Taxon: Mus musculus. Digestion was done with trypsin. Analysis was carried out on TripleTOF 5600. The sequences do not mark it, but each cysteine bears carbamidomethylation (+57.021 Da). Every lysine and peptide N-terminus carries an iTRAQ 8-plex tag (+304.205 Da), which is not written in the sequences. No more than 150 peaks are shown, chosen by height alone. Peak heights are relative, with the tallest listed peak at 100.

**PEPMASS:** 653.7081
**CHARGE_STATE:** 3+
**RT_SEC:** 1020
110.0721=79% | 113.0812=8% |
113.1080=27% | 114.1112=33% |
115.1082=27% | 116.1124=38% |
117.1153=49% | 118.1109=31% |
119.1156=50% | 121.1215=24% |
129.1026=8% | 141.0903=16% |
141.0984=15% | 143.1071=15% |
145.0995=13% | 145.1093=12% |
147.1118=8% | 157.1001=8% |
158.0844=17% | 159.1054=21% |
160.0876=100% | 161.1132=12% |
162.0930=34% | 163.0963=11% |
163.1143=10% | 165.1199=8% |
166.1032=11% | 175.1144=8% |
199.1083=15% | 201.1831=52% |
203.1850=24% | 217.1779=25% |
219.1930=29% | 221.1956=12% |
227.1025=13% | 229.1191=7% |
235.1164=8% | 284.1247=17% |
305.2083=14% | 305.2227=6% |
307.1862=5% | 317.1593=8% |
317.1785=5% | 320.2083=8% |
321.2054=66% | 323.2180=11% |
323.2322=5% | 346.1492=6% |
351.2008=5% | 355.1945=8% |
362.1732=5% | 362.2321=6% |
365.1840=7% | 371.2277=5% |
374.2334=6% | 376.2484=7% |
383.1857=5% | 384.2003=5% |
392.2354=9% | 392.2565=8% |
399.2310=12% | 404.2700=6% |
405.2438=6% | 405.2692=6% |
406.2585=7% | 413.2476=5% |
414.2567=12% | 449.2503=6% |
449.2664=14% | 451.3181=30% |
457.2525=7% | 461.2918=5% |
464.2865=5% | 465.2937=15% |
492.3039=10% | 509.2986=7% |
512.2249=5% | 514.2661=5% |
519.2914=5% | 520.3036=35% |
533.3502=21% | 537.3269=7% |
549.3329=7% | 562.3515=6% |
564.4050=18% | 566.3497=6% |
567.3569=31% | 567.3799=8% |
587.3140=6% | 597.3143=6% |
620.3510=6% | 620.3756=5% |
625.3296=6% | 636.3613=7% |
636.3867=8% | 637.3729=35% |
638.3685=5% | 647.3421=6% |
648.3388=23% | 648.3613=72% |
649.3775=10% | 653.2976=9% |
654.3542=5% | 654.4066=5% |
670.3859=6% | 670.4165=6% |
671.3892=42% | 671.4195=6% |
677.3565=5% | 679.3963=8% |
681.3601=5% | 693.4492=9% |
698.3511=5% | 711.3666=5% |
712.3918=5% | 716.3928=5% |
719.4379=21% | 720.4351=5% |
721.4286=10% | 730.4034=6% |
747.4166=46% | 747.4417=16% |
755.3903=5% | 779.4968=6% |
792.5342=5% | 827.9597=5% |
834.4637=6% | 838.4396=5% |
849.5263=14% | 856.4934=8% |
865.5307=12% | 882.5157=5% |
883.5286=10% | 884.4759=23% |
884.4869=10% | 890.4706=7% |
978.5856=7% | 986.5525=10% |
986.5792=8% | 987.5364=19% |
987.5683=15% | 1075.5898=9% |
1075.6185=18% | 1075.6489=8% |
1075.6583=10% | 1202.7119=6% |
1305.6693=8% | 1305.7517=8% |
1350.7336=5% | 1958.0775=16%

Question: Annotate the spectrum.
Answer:
m/z 451.3181: y1 +K
m/z 564.4050: y2 +L
m/z 693.4492: y3 +E
m/z 849.5263: y5 +GV
m/z 978.5856: y6 +E
m/z 1075.6185: y7 +P
m/z 449.2664: b2 +SG
m/z 520.3036: b3 +A
m/z 648.3613: b4 +Q
m/z 747.4417: b5 +V
m/z 884.4869: b6 +H
m/z 698.3511: b11^2
m/z 747.4166: y11-NH3^2
m/z 730.4034: b5-NH3
m/z 625.3296: b10-NH3^2
m/z 492.3039: a3
m/z 719.4379: a5
m/z 856.4934: a6
m/z 284.1247: int(PEG)
m/z 110.0721: immonium H
m/z 113.1080: reporter ion
m/z 114.1112: reporter ion
m/z 115.1082: reporter ion
m/z 116.1124: reporter ion
m/z 117.1153: reporter ion
m/z 118.1109: reporter ion
m/z 119.1156: reporter ion
m/z 121.1215: reporter ion
m/z 720.4351: a5 iso1

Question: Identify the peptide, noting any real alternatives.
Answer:
1) SGAQVHPEGVELK (confidence 99%)

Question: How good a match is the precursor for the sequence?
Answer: Taking 653.7088 as the calculated m/z, the error equals -1.1 ppm.

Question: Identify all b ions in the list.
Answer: b2, b3, b4, b5, b6 and b11.

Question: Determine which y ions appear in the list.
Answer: y1, y2, y3, y5, y6 and y7.

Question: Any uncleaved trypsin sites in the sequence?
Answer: No.